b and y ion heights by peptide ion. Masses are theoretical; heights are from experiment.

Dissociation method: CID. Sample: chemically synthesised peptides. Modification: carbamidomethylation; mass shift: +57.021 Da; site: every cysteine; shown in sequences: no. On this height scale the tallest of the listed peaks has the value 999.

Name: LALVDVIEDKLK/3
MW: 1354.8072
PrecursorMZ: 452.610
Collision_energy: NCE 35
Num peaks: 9
185.1284 60 b2
422.7606 40 y7 2+
480.2740 40 y8 2+
512.3079 10 b5
529.8082 60 y9 2+
586.3503 999 y10 2+
611.3763 10 b6
621.8688 140 y11 2+
632.3614 20 y5

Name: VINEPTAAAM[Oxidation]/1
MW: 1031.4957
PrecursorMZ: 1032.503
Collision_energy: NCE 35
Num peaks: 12
379.1646 10 y4
456.2453 40 b4
480.2122 10 y5
553.2980 50 b5
577.2650 639 y6
654.3457 70 b6
706.3076 120 y7
725.3828 500 b7
796.4199 999 b8
820.3505 250 y8
867.4570 949 b9
933.4346 20 y9

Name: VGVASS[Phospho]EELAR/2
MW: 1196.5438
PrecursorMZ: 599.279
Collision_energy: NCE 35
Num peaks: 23
175.1190 100 y1
246.1561 280 y2
256.1656 450 b3
309.1663 10 y5 2+
327.2027 529 b4
359.2401 390 y3
414.2347 90 b5
436.1815 80 y7 2+
471.7000 200 y8 2+
488.2827 330 y4
521.2343 999 y9 2+
549.7450 909 y10 2+
581.2331 539 b6
617.3253 230 y5
710.2756 100 b7
784.3237 400 y6
839.3182 90 b8
871.3557 769 y7
942.3928 949 y8
952.4023 100 b9
1023.4395 160 b10
1041.4612 30 y9
1098.4827 50 y10

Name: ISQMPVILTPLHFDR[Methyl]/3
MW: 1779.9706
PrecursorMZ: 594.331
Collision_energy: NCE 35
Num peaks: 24
189.1346 10 y1
201.1234 30 b2
329.1819 70 b3
399.7165 30 y6 2+
450.2403 70 y7 2+
451.2299 20 y3
460.2224 110 b4
506.7823 50 y8 2+
557.2752 70 b5
563.3244 70 y9 2+
588.2889 100 y4
612.8586 30 y10 2+
656.3436 10 b6
661.3850 999 y11 2+
726.9052 410 y12 2+
739.4154 10 b13 2+
769.4277 20 b7
790.9345 539 y13 2+
796.9289 10 b14 2+
798.4257 60 y6
834.4505 260 y14 2+
882.5117 20 b8
899.4734 20 y7
1012.5574 20 y8